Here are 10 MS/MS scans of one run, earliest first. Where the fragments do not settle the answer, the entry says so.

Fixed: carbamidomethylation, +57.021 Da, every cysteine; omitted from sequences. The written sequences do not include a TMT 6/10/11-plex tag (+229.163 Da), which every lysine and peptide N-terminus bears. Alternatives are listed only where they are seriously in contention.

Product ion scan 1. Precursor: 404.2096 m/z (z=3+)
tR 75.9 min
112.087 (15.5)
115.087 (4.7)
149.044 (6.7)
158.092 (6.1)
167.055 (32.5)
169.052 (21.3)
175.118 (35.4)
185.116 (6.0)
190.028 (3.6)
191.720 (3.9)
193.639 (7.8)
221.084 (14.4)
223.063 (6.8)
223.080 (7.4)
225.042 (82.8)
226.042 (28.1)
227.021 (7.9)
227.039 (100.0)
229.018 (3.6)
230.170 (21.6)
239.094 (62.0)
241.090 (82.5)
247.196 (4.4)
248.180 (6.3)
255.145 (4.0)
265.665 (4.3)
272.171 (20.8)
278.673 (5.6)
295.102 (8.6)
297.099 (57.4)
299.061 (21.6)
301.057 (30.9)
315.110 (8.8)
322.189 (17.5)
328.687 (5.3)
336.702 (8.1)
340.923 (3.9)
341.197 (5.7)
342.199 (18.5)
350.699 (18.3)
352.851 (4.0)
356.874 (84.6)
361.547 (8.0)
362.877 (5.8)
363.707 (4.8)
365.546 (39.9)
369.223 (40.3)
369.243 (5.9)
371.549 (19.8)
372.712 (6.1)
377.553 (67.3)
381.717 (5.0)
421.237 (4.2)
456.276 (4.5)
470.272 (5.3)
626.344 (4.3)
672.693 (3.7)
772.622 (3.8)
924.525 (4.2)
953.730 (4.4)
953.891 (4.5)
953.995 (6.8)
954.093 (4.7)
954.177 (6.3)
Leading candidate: RST(ph)STPPR (prob. 55%); else RSTS(ph)TPPR (prob. 40%); else RS(ph)TSTPPR (prob. 5%)
Annotated peaks for the first candidate:
immonium R-NH3 112.087
y(1)-NH3 158.092
y(1) 175.118
y(3)++ 185.116
b(1)++ 193.639
intact tag 230.170
y(2)-NH3 255.145
y(2) 272.171
b(3)-H3PO4++ 278.673
b(4)-H3PO4++ 322.189
y(3) 369.223
p-H3PO4+++ 371.549
b(5)-H3PO4++ 372.712
b(6)-H3PO4++ 421.237
b(2)-NH3 456.276
y(4) 470.272

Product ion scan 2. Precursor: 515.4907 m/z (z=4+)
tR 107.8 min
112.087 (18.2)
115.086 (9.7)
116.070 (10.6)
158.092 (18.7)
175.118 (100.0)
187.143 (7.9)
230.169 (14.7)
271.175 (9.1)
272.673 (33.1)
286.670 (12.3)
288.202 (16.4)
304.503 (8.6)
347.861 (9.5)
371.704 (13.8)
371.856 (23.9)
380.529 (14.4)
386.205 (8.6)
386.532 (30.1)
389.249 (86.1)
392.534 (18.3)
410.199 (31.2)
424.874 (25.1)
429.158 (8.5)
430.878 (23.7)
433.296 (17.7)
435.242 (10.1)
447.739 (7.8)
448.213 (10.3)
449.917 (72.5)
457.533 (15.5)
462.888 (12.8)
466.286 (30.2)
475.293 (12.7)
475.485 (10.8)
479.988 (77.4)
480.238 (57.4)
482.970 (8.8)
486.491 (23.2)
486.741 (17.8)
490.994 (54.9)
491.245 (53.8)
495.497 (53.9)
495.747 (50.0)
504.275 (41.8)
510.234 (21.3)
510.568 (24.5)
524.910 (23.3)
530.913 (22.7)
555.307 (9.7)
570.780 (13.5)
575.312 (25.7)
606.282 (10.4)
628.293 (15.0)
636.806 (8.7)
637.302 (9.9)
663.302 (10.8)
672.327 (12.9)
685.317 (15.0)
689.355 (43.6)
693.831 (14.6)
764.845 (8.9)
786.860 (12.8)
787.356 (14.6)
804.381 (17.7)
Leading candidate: RGETS(ph)GRSDDNADTIR (prob. 50%); else RGET(ph)SGRSDDNADTIR (prob. 40%); else RGETSGRS(ph)DDNADTIR (prob. 10%)
Annotated peaks for the first candidate:
immonium R-NH3 112.087
y(1)-NH3 158.092
y(1) 175.118
intact tag 230.169
y(2)-NH3 271.175
b(3)++ 286.670
y(2) 288.202
b(5)-H3PO4++ 371.704
y(3) 389.249
b(10)+++ 457.533
p-H3PO4++++ 490.994
p-H3PO4++++ iso1 491.245
y(4) 504.275
b(3)-NH3 555.307
y(5) 575.312
b(10)-H3PO4++ 636.806
b(10)-H3PO4++ iso1 637.302
y(6)-NH3 672.327
y(6) 689.355
b(11)-H3PO4++ 693.831
b(13)-H3PO4++ 786.860
y(7)-NH3 787.356
y(7) 804.381

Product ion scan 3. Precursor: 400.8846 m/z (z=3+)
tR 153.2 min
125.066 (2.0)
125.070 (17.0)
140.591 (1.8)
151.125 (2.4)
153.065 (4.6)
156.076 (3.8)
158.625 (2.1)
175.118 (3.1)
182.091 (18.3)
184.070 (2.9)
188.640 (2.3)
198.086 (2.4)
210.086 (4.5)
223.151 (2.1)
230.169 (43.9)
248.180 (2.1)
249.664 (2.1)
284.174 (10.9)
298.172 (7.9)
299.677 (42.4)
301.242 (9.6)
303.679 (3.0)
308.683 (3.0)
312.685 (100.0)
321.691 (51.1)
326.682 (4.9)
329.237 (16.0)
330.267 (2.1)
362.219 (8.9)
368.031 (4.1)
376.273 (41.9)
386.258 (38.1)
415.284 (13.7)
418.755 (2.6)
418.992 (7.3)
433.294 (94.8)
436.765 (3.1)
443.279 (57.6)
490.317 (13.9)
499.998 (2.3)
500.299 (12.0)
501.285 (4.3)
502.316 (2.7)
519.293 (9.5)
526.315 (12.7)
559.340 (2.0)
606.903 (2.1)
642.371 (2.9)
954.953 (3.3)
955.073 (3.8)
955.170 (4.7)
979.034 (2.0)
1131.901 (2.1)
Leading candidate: VGGTS(ph)GGK (prob. 55%); else VGGT(ph)SGGK (prob. 45%)
Annotated peaks for the first candidate:
y(1)++ 188.640
intact tag 230.169
a(1) 301.242
b(1) 329.237
y(1) 376.273
b(2) 386.258
a(3) 415.284
y(2) 433.294
b(3) 443.279
y(3) 490.317
b(4)-H2O 526.315
y(4)-H3PO4 559.340

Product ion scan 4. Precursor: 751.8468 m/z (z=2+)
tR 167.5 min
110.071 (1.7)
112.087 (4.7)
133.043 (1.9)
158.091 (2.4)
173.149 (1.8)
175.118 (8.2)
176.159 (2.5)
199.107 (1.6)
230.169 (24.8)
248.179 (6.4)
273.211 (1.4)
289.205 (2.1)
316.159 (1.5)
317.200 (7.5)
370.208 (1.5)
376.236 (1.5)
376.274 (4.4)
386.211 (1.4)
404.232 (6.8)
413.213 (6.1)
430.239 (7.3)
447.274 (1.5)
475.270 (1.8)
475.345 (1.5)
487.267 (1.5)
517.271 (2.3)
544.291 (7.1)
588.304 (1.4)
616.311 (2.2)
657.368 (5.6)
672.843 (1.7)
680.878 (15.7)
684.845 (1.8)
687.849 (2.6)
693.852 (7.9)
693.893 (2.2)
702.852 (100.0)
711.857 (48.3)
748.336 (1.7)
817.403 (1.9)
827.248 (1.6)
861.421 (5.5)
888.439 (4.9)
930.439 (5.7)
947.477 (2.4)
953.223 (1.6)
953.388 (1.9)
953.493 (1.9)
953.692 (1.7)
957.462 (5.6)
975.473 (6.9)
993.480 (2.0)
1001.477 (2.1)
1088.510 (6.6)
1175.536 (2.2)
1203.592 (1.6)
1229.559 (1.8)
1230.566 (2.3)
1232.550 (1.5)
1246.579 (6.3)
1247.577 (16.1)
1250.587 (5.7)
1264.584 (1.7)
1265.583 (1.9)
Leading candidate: SSAS(ph)LCASPTGR (prob. 99%)
Annotated peaks:
immonium R-NH3 112.087
immonium C(cam) 133.043
y(1)-NH3 158.091
y(1) 175.118
internal PT 199.107
intact tag 230.169
a(1) 289.205
y(3)-NH3 316.159
b(1) 317.200
a(2) 376.236
b(2) 404.232
y(4)-NH3 413.213
y(4) 430.239
a(3) 447.274
b(3) 475.270
y(5) 517.271
b(4)-H3PO4 544.291
y(6) 588.304
b(5)-H3PO4 657.368
p-H3PO4++ 702.852
y(7) 748.336
b(6)-H3PO4 817.403
y(8) 861.421
b(7)-H3PO4 888.439
y(9)-H3PO4 930.439
b(8)-H3PO4 975.473
y(10)-H3PO4 1001.477
y(11)-H3PO4 1088.510

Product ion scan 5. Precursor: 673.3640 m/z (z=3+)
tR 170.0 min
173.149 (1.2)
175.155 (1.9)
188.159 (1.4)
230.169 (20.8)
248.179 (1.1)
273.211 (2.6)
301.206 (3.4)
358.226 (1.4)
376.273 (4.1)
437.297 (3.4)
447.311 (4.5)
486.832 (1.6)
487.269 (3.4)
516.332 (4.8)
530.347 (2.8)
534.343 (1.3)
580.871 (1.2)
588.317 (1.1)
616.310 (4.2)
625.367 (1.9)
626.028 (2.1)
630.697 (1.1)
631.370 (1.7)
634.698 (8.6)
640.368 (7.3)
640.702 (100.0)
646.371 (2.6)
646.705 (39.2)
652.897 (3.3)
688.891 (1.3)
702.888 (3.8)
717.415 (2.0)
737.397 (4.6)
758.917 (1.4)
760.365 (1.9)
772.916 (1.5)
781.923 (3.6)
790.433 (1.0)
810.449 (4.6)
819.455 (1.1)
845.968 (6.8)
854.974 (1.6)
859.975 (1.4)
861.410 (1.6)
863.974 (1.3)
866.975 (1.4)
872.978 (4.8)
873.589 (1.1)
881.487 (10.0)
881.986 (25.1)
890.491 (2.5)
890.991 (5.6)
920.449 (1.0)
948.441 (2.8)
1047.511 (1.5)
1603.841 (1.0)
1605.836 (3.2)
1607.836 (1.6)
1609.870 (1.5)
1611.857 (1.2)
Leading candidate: AGEEGSTSVKS(ph)AK (prob. 99%)
Annotated peaks:
intact tag 230.169
a(1) 273.211
b(1) 301.206
b(2) 358.226
y(1) 376.273
y(4)-H3PO4++ 437.297
y(2) 447.311
y(5)-H3PO4++ 486.832
b(3) 487.269
y(3)-H3PO4 516.332
y(6)-H3PO4++ 530.347
y(7)-H3PO4++ 580.871
a(4) 588.317
b(4) 616.310
p-H3PO4+++ 640.702
y(9)-H3PO4++ 652.897
b(10)++ 702.888
y(10)-H3PO4++ 717.415
b(11)-H3PO4++ 737.397
b(6) 760.365
b(12)-H3PO4++ 772.916
y(12)-H3PO4++ 810.449
b(7) 861.410
y(4)-H3PO4 873.589
a(8) 920.449
b(8) 948.441
b(9) 1047.511

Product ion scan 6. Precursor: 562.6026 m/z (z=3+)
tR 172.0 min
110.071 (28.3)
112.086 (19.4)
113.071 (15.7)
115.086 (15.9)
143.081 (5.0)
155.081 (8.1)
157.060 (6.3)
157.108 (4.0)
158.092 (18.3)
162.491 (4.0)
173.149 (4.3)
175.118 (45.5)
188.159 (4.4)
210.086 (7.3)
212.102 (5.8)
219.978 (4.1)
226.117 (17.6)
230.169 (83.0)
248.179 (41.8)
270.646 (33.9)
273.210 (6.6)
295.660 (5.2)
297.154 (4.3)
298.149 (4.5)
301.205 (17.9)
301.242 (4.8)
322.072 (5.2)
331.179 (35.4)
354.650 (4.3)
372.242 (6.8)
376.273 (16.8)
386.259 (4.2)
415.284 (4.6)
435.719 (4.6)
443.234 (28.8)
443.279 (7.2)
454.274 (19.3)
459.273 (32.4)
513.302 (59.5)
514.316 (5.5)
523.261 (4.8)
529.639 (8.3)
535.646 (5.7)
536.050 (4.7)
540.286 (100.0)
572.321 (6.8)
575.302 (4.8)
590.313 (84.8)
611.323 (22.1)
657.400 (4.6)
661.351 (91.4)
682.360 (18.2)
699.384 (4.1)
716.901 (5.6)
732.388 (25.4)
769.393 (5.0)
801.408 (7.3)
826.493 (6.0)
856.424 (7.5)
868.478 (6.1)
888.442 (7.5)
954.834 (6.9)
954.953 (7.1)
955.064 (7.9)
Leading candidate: AASMAASSAAPGAAS(ph)R (prob. 99%)
Annotated peaks:
immonium R-NH3 112.086
internal AA-CO 115.086
internal AA 143.081
internal PG 155.081
y(1)-H2O 157.108
y(1)-NH3 158.092
y(1) 175.118
internal APG 226.117
intact tag 230.169
y(6)-H3PO4++ 270.646
a(1) 273.210
internal AAPG 297.154
b(1) 301.205
b(2) 372.242
y(5)-H3PO4 443.234
b(3) 459.273
y(6)-H3PO4 540.286
b(4) 590.313
y(7)-H3PO4 611.323
b(5) 661.351
y(8)-H3PO4 682.360
b(6) 732.388
y(9)-H3PO4 769.393
b(7)-H2O 801.408
y(10)-H3PO4 856.424
b(8)-H2O 888.442

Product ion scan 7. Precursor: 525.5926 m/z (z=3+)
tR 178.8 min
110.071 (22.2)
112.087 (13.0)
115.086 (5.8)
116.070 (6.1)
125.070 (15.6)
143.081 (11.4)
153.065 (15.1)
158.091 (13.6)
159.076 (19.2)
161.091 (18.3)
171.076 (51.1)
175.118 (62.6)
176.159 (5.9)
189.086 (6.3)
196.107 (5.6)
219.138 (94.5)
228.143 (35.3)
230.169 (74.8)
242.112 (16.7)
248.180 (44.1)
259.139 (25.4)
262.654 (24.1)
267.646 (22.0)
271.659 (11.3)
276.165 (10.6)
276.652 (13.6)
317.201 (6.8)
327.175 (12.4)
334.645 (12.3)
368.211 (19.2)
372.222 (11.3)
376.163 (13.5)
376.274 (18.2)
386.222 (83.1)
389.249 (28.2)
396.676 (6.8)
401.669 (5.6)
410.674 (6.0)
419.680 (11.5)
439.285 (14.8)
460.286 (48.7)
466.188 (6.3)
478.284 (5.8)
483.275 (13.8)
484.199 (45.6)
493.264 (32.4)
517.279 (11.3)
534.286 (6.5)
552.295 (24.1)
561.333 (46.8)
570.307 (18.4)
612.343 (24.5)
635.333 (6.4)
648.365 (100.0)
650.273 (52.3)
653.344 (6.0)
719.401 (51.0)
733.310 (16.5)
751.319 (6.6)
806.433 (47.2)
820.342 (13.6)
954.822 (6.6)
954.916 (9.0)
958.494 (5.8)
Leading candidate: SS(ph)PSTSASTALTR (prob. 98%)
Annotated peaks:
immonium R-NH3 112.087
y(1)-NH3 158.091
internal SA 159.076
internal ST-CO 161.091
internal ST-H2O 171.076
y(1) 175.118
internal ST 189.086
intact tag 230.169
y(2)-NH3 259.139
y(2) 276.165
b(1) 317.201
y(3)-NH3 372.222
b(2)-H3PO4 386.222
y(3) 389.249
y(4) 460.286
b(2)-H2O 466.188
b(3)-H3PO4 483.275
b(2) 484.199
y(5) 561.333
b(4)-H3PO4 570.307
y(6) 648.365
b(4)-H2O 650.273
y(7) 719.401
b(5)-H2O 751.319
y(8) 806.433

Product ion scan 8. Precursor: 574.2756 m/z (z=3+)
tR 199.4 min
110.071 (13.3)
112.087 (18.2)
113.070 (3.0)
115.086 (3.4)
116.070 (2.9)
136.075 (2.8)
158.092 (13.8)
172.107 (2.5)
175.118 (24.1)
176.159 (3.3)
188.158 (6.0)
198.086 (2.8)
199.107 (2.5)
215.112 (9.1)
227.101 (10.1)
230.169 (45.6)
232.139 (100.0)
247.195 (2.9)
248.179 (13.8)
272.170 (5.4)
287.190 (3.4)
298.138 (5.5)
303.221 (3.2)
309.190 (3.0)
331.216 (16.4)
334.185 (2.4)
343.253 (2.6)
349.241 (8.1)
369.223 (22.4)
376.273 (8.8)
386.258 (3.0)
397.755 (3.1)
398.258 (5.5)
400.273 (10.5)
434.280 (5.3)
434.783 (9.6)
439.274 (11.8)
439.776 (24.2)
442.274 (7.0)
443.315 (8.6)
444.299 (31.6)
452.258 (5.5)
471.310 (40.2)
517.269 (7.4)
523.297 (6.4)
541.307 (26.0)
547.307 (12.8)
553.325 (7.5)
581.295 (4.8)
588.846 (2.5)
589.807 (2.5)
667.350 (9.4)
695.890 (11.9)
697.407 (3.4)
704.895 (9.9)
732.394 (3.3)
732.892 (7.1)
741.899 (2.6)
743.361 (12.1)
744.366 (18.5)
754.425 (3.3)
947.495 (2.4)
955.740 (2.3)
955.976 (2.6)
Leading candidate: LGAPEGSDGSAT(ph)PPR (prob. 65%); else LGAPEGSDGS(ph)ATPPR (prob. 25%); else LGAPEGS(ph)DGSATPPR (prob. 5%)
Annotated peaks for the first candidate:
immonium R-NH3 112.087
y(1)-NH3 158.092
y(1) 175.118
intact tag 230.169
y(2) 272.170
internal APE 298.138
b(1) 343.253
y(3) 369.223
b(2) 400.273
a(3) 443.315
y(4)-H3PO4 452.258
b(3) 471.310
y(5)-H3PO4 523.297
y(7)-H3PO4 667.350
b(5) 697.407
b(6) 754.425

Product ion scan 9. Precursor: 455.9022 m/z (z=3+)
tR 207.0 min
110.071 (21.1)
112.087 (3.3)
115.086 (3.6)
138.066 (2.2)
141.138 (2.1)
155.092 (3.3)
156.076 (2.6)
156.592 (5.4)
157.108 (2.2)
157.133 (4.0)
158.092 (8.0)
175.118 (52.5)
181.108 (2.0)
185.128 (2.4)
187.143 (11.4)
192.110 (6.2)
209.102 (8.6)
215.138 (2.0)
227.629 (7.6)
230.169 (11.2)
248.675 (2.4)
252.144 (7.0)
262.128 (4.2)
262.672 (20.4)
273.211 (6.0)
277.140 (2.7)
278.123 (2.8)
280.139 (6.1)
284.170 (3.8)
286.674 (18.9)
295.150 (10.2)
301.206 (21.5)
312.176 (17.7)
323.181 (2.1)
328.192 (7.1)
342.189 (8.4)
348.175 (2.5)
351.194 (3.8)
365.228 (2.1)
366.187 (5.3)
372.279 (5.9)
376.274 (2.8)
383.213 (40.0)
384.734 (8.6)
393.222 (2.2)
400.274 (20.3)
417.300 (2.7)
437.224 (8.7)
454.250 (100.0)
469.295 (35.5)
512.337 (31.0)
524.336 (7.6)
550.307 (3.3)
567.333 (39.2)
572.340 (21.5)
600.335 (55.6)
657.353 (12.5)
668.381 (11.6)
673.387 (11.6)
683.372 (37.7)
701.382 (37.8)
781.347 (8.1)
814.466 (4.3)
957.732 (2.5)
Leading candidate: AVS(ph)MTLAAHR (prob. 99%)
Annotated peaks:
immonium H 110.071
immonium R-NH3 112.087
y(2)++ 156.592
y(1)-H2O 157.108
internal LA-CO 157.133
y(1)-NH3 158.092
y(1) 175.118
internal AH-CO 181.108
internal LA 185.128
internal TL-CO 187.143
y(3)++ 192.110
internal AH 209.102
internal TL 215.138
y(4)++ 227.629
intact tag 230.169
a(1) 273.211
internal AAH 280.139
y(5)++ 284.170
y(2)-NH3 295.150
b(1) 301.206
y(2) 312.176
y(3)-NH3 366.187
a(2) 372.279
y(3) 383.213
internal LAAH 393.222
b(2) 400.274
y(4)-NH3 437.224
y(4) 454.250
b(3)-H3PO4 469.295
y(5)-NH3 550.307
y(5) 567.333
b(4)-H3PO4 600.335
y(6) 668.381
b(5)-H3PO4 701.382
b(5)-H2O 781.347
b(6)-H3PO4 814.466

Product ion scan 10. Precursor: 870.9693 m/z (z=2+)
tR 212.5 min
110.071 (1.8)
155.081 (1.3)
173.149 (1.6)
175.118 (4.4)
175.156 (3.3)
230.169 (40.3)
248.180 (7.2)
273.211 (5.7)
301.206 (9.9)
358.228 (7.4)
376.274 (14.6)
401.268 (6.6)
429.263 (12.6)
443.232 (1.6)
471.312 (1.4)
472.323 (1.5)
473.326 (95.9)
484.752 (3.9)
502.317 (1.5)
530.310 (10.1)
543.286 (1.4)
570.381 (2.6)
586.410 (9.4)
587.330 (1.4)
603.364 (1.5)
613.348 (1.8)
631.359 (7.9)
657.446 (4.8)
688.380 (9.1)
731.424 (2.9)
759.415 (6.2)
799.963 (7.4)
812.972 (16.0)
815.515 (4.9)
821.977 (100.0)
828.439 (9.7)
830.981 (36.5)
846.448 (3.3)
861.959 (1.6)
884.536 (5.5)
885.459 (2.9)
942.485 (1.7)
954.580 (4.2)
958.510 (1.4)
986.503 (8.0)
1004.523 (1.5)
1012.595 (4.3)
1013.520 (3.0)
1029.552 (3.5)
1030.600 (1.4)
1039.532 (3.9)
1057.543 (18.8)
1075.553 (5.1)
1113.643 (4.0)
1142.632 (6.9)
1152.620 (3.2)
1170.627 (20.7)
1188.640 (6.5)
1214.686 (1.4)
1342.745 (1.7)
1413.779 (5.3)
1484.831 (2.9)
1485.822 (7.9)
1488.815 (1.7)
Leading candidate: AGATTGAS(ph)GTALPK (prob. 90%); else AGATTGASGT(ph)ALPK (prob. 10%)
Annotated peaks for the first candidate:
intact tag 230.169
a(1) 273.211
b(1) 301.206
b(2) 358.228
y(1) 376.274
a(3) 401.268
b(3) 429.263
y(2) 473.326
a(4) 502.317
b(4) 530.310
y(3) 586.410
a(5) 603.364
b(5)-H2O 613.348
b(5) 631.359
y(4) 657.446
b(6) 688.380
a(7) 731.424
b(7) 759.415
y(6) 815.515
p-H3PO4++ 821.977
b(8)-H3PO4 828.439
p-H2O++ 861.959
y(7)-H3PO4 884.536
b(9)-H3PO4 885.459
b(10)-H3PO4 986.503
y(9)-H3PO4 1012.595
b(11)-H3PO4 1057.543
y(10)-H3PO4 1113.643
b(12)-H3PO4 1170.627
y(11)-H3PO4 1214.686
y(13)-H3PO4 1342.745

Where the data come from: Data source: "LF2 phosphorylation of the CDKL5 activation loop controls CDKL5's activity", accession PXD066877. Source species: Chlamydomonas reinhardtii. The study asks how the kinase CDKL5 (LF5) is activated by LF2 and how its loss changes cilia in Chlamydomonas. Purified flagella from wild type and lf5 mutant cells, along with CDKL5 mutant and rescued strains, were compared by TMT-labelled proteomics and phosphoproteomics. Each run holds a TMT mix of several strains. Flagella proteins separated by SDS-PAGE, in-gel trypsin digestion, TMT 6-plex labelling, high-pH reversed-phase fractionation (8 fractions) or Fe-NTA phosphopeptide enrichment; nanoLC C18 on Q Exactive Plus or Orbitrap Fusion. Conditions of this sample: method: TMT 6-plex, Q Exactive Plus. The peptides result from digestion with trypsin. Fragmented by HCD.